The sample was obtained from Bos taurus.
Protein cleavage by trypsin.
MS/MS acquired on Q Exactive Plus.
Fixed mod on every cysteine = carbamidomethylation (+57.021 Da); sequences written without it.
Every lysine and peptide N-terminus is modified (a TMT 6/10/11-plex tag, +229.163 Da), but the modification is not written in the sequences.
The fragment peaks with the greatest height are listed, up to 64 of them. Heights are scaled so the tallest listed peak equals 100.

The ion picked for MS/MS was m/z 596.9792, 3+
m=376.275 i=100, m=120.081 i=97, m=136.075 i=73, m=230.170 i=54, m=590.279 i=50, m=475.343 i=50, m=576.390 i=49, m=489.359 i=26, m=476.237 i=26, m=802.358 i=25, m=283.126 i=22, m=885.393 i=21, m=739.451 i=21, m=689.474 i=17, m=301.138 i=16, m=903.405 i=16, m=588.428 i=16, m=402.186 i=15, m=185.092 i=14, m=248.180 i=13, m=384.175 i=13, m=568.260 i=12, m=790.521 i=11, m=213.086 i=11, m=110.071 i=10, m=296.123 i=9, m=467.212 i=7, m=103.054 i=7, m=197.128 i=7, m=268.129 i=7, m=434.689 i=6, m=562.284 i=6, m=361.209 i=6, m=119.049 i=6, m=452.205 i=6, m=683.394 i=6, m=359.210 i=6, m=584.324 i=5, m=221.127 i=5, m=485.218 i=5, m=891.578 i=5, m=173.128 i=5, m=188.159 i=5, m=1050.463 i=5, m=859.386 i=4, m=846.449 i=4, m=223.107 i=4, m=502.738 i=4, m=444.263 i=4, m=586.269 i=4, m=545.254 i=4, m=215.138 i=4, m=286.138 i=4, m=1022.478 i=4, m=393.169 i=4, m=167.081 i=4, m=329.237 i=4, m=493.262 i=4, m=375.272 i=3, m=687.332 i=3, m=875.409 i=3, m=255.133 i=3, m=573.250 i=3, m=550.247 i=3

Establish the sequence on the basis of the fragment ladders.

With m/z 596.9792 and charge 3+, the precursor has a neutral mass of 1787.916 Da.

Take water plus a proton (19.018) as the start and read the y series from the C-terminus:
y1 376.275: +357.257 = K(+229.16)
y2 489.359: +113.084 = L/I
y3 576.390: +87.031 = S
y4 739.451: +163.061 = Y
End of the y ladder to MH+: 1049.47 = residues not identified by this step

Start at 1.007 (a proton) and follow the b series from the N-terminus:
b1 361.209: +360.202 = M with the terminal +229.16
b2 476.237: +115.028 = D
b3 590.279: +114.042 = N
b4 687.332: +97.053 = P
b5 802.358: +115.026 = D
b6 903.405: +101.047 = T

The complement of y 739.451 lies 147.07 from b 903.405: F

The peptide matched here is MDNPDTFYSLK; its mass is calculated as 1787.917 Da. The ladders do not distinguish L from I.

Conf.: 99%
Labelled peaks: 120.081 imm(F) | 136.075 imm(Y) | 185.092 internal PD-CO | 213.086 internal PD | 230.170 cleaved tag | 361.209 b1 | 376.275 y1 | 476.237 b2 | 489.359 y2 | 562.284 a3 | 573.250 b3-NH3 | 576.390 y3 | 590.279 b3 | 687.332 b4 | 739.451 y4 | 802.358 b5 | 875.409 a6 | 885.393 b6-H2O | 903.405 b6